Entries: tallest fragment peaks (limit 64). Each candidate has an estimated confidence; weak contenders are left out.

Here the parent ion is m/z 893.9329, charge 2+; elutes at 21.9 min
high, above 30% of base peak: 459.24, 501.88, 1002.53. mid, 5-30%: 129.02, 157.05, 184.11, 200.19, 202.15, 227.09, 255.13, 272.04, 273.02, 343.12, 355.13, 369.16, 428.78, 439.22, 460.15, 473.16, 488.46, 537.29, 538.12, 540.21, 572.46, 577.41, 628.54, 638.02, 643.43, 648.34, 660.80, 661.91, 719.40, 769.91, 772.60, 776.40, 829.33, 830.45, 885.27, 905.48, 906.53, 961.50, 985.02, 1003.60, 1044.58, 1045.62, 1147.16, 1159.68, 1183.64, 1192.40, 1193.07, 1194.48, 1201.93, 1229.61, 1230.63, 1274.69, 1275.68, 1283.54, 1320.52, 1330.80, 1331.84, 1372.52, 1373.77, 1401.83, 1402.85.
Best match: EGAQATGQSQGEALPNTK
Certainty: confident
Modified residues: none; Mass error: +1.1 ppm; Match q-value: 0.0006; Protein: Armadillo repeat containing, X-linked 4 (Armcx4, E9PWM3); Protein's organism: Mus musculus; Order not fixed by the main ion series: E1-Q4, G7-Q8, S9-Q10, P15-K18
Assignments:
| m/z | ion |
|---|---|
| 459.24 | y(4) |
| 572.46 | y(5) |
| 643.43 | y(6) |
| 772.60 | y(7) |
| 829.33 | y(8) |
| 1044.58 | y(10) |
| 1229.61 | y(12) |
| 1330.80 | y(13) |
| 1401.83 | y(14) |
| 129.02 | y(1)-H2O |
| 369.16 | b(4)-NH3 |
| 439.22 | b(5)-H2O |
| 540.21 | b(6)-H2O |
| 885.27 | p-H2O(2+) |
| 460.15 | y(4) 13C |
| 1045.62 | y(10) 13C |
| 1230.63 | y(12) 13C |
| 1331.84 | y(13) 13C |
| 1402.85 | y(14) 13C |

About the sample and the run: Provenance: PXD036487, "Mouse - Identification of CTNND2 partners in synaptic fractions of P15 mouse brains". organism=Mus musculus. Conditions of this sample: strain: Swiss; material: brain synaptic membrane fraction; time: postnatal day 15. Digestion of the proteins employed trypsin. Which instrument and fragmentation? Orbitrap Fusion and HCD. MS2 resolution: low (0.5 m/z tolerance).